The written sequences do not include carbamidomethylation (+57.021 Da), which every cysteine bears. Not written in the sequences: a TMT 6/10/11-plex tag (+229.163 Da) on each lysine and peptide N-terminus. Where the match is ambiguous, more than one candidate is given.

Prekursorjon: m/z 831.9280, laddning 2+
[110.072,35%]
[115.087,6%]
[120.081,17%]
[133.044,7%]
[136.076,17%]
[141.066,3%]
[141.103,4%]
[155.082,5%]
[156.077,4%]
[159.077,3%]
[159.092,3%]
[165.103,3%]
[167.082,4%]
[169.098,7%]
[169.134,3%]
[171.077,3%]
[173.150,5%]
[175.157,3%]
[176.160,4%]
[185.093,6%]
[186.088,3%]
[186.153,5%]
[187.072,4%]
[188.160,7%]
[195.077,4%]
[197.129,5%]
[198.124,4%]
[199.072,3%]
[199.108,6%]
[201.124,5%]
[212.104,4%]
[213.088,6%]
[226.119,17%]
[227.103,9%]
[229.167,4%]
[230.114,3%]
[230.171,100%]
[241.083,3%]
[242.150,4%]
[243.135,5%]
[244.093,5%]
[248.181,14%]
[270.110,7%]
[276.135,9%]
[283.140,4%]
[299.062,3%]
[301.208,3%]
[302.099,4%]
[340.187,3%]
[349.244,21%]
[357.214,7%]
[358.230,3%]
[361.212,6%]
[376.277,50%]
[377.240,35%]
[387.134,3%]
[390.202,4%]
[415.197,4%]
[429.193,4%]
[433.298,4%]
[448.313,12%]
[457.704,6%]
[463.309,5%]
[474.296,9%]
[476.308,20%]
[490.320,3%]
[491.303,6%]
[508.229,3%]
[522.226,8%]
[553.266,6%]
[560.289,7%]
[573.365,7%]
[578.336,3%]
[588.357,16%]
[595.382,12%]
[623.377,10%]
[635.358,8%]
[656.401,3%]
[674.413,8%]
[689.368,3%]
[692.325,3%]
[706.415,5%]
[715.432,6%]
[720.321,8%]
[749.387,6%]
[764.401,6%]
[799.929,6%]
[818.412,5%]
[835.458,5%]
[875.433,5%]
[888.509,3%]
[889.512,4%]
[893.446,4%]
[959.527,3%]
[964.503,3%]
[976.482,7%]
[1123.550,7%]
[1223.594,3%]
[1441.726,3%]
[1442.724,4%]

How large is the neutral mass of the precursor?
Subtract 1.00728 from the m/z and multiply the result by 2: 1661.841 Da.

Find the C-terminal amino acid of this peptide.
Lysine, written K.

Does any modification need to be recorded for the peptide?
Yes; oxidation on M4 and deamidation on N9.

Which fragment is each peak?
230.171 whole tag
376.277 y1
377.240 b1
349.244 a1
476.308 b2
120.081 immonium F
595.382 a3
448.313 a2
623.377 b3
635.358 y4
1123.550 y8-CH4SO
976.482 y7-CH4SO
491.303 y2
764.401 y5
799.929 p-CH4SO 2+
706.415 b4-CH4SO
875.433 y6-H2O
835.458 b5-CH4SO
893.446 y6
578.336 y3
964.503 b6-CH4SO
1223.594 b9-CH4SO

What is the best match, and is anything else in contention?
FVFM[Oxidation]EEGSN[Deamidated]K (confidence 0.99)

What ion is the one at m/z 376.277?
The identity of the m/z 376.277 peak is y1: the last residue (K), charge 1+.

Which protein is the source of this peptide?
2-oxoglutarate and iron-dependent oxygenase domain-containing protein 3 (Ogfod3, Q9D136), residues 255 to 264.